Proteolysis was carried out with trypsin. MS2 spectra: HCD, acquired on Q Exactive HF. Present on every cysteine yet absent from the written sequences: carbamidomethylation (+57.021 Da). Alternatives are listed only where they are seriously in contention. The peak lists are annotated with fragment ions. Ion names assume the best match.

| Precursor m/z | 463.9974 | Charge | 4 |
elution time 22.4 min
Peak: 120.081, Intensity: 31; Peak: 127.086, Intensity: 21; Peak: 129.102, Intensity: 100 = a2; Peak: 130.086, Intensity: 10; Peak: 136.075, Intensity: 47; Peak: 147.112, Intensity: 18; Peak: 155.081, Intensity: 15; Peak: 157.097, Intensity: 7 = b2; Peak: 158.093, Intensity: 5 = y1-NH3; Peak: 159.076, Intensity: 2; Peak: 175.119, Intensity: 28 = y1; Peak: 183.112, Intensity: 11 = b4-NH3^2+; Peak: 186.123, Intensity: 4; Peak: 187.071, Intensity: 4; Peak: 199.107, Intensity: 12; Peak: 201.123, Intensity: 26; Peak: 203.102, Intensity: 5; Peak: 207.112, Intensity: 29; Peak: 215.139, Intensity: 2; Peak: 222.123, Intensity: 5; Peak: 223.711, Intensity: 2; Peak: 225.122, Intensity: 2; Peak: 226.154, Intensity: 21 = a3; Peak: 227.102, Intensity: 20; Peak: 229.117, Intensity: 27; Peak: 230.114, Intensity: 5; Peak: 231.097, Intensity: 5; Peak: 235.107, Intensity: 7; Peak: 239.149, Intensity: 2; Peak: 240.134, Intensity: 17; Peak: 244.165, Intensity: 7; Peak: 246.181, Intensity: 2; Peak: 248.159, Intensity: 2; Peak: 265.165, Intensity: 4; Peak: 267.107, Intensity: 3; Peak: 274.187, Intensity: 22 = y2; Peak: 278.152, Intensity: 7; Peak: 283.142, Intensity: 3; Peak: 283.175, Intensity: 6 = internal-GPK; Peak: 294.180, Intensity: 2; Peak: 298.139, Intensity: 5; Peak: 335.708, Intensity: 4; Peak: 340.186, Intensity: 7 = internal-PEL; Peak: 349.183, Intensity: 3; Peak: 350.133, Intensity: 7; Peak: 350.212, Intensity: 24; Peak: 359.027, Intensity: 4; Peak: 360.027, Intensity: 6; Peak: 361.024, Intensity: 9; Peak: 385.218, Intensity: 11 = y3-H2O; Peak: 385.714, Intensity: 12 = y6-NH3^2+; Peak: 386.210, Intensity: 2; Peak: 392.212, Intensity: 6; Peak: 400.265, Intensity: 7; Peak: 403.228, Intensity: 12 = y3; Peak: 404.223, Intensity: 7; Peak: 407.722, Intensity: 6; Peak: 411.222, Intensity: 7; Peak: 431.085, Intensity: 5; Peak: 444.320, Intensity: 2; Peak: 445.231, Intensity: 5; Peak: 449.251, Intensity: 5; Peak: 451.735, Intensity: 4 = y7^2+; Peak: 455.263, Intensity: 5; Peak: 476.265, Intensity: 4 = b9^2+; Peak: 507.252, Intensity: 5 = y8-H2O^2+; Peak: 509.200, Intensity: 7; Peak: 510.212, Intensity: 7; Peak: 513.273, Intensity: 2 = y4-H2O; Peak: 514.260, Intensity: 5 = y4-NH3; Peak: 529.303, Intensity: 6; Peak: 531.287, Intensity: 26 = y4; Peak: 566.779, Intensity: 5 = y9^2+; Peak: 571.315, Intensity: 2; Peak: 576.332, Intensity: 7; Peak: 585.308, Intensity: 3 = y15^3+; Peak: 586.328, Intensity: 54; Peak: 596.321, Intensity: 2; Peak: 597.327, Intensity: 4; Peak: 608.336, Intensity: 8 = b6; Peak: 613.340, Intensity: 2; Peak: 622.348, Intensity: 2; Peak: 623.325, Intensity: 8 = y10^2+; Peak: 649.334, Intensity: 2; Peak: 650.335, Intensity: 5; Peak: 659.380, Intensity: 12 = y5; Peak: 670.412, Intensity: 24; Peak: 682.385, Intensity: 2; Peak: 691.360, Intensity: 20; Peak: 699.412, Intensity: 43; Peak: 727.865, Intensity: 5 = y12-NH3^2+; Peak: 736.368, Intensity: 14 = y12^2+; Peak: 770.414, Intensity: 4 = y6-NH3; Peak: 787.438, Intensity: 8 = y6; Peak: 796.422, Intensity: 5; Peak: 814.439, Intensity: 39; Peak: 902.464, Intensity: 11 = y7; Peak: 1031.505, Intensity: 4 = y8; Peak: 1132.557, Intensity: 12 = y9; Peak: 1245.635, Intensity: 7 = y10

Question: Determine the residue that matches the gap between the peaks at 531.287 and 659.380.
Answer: It works out to 128.093, which fits lysine (K) (residue mass 128.095).

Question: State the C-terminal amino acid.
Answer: R = arginine.

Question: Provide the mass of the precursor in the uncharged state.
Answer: Multiplying (m/z − 1.00728) by 4 gives a neutral mass of 1851.960 Da.

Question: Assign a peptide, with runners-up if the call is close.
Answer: VGPKPELTEDQKQEVR - 99%

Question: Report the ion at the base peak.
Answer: m/z 129.102 is labelled a2, which refers to the first 2 residues (VG), charge 1+, minus CO.

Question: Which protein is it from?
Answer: Centrin-1 (Cetn1, P41209), residues 19 to 34.

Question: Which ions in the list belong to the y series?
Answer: y1, y2, y3, y4, y5, y6, y7, y8, y9, y10, y12 and y15.

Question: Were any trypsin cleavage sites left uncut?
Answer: Total missed: 1 (after K12).